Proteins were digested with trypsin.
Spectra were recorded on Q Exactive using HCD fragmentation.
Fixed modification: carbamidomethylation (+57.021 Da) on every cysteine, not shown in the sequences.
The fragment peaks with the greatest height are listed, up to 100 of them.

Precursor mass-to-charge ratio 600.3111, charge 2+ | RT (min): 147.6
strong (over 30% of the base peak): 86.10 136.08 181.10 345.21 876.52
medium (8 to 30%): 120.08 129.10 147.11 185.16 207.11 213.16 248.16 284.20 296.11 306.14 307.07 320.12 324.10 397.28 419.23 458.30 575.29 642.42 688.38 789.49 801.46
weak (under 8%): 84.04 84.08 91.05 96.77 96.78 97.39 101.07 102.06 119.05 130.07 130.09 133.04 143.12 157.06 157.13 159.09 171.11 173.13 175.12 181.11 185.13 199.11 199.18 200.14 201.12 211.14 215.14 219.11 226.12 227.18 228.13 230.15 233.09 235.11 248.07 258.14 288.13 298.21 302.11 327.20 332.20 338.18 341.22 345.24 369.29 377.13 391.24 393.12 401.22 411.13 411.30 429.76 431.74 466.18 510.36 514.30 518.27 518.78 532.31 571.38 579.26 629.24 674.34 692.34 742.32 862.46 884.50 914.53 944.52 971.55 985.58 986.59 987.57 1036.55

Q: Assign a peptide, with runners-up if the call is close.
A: YCSFALIPTK
Match probability: 0.99

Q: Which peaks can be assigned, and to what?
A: K-NH3 immonium = 84.08, L/I immonium = 86.10, F immonium = 120.08, y1-H2O = 129.10, y1-NH3 = 130.09, C(cam) immonium = 133.04, Y immonium = 136.08, y1 = 147.11, internal AL-CO = 157.13, internal PT-CO = 171.11, internal PT-H2O = 181.10, internal AL = 185.13, internal PT = 199.11, internal LI-CO = 199.18, internal SF-CO = 207.11, internal IP = 211.14, internal FA = 219.11, internal LI = 227.18, y2-H2O = 230.15, internal SF = 235.11, internal CS = 248.07, y2 = 248.16, internal SFA-H2O = 288.13, a2 = 296.11, internal ALI = 298.21, internal SFA = 306.14, b2 = 324.10, y3-H2O = 327.20, internal FAL = 332.20, y3 = 345.21, b3-H2O = 393.12, b3 = 411.13, internal SFAL = 419.23, y8-H2O++ = 429.76, y4 = 458.30, internal CSFA = 466.18, y9++ = 518.78, y5 = 571.38, b5 = 629.24, y6 = 642.42, b6 = 742.32, y7 = 789.49, y8 = 876.52, y9 = 1036.55

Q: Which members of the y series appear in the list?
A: y1, y2, y3, y4, y5, y6, y7, y8 and y9.

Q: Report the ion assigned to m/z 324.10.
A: m/z 324.10 is assigned as b2, that is, the first 2 residues (YC), charge 1+.

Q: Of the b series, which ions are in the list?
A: b2, b3, b5 and b6.

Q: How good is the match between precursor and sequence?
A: The computed m/z is 600.3101; the error is therefore +1.7 ppm.